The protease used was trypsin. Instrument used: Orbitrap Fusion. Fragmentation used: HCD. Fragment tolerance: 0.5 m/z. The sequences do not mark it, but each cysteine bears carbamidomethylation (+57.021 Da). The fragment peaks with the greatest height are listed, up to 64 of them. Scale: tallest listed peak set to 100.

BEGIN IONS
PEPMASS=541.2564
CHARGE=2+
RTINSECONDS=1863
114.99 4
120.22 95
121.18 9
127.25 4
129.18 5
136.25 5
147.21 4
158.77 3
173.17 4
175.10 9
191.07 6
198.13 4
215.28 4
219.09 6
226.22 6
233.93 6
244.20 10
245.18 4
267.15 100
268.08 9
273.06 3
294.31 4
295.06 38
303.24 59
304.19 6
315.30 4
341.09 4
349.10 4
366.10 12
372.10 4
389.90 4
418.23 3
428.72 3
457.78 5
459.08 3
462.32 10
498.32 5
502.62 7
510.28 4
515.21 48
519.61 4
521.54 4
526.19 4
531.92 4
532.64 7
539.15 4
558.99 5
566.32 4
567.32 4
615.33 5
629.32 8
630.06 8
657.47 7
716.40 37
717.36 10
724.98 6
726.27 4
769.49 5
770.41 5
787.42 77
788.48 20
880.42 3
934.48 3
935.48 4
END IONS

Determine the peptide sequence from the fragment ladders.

The precursor, m/z 541.2564 with charge state 2+, has neutral mass 1080.498 Da.

The y-ion series, read from the C-terminus, with a start of 19.018 (water plus a proton):
y1 175.10: +156.08 = R
y2 303.24: +128.14 = K/Q
y3 418.23: +114.99 = D
y4 515.21: +96.98 = P
y5 629.32: +114.11 = N
y6 716.40: +87.08 = S
y7 787.42: +71.02 = A
y8 934.48: +147.06 = F
Subtracting the last y ion from MH+: 147.03 = F

Starting from a proton (1.007), the b series reads from the N-terminus:
b2 295.06: +294.05 = a gap consistent with F + F, or F + M(+15.99), or M + Y, or M(+15.99) + M(+15.99)
b3 366.10: +71.04 = A
b5 567.32: +201.22 = a gap consistent with N + S

Match = FFASNPDQR, mass (calc.) = 1080.499 Da. Note that the steps do not separate K from Q.

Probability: 99%
Interpreted peaks:
175.10 y1
267.15 a2
295.06 b2
303.24 y2
366.10 b3
418.23 y3
498.32 y4-NH3
515.21 y4
567.32 b5
629.32 y5
716.40 y6
717.36 y6 13C
770.41 y7-NH3
787.42 y7
788.48 y7 13C
934.48 y8